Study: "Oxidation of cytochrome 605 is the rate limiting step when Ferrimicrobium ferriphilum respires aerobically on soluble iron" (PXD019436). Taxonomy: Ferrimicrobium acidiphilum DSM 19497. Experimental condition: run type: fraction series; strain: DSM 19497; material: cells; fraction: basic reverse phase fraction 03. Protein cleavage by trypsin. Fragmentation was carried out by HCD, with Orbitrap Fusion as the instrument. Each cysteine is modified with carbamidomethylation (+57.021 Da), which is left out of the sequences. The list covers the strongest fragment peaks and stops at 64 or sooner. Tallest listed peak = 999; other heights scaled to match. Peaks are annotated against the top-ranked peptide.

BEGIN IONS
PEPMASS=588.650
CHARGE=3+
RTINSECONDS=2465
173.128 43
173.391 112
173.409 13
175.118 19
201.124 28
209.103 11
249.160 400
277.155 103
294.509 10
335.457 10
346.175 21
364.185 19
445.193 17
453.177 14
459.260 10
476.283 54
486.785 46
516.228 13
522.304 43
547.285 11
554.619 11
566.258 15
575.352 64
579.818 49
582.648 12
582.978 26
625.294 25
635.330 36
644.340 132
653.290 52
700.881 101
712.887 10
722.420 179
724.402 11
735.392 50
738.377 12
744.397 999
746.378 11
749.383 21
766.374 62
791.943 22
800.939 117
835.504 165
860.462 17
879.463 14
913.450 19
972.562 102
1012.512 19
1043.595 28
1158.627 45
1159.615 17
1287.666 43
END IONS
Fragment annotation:
- 175.12: y1 +R
- 476.28: y4 +STI
- 575.35: y5 +V
- 722.42: y6 +F
- 835.50: y7 +L
- 972.56: y8 +H
- 486.79: y8(2+)
- 1043.60: y9 +A
- 522.30: y9(2+)
- 1158.63: y10 +D
- 579.82: y10(2+)
- 1287.67: y11 +E
- 644.34: y11(2+)
- 700.88: y12(2+) +I
- 744.40: y13(2+) +S
- 800.94: y14(2+) +L
- 277.16: b2 +YL
- 364.19: b3 +S
- 635.33: y11-H2O(2+)
- 735.39: y13-H2O(2+)
- 346.18: b3-H2O
- 459.26: b4-H2O
- 249.16: a2
- 582.65: precursor-H2O(3+)
- 582.98: precursor-NH3(3+)
- 173.13: internal LS-CO
- 201.12: internal LS
- 209.10: internal AH
- 445.19: internal SIED
Leading candidate: YLSIEDAHLFVSTIR
P(correct): 0.99
Next best: n/a
Elemental formula: C81H126N20O24 | Theoretical neutral mass: 1762.9254 Da | Backbone bonds with an ion: 12 of 14 | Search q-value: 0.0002 | Protein match: Ribonuclease VapC (vapC2, A0A0D8FR16) | Residues: 61-75 | Species: Ferrimicrobium acidiphilum | Residues the ladder does not order: S12-I14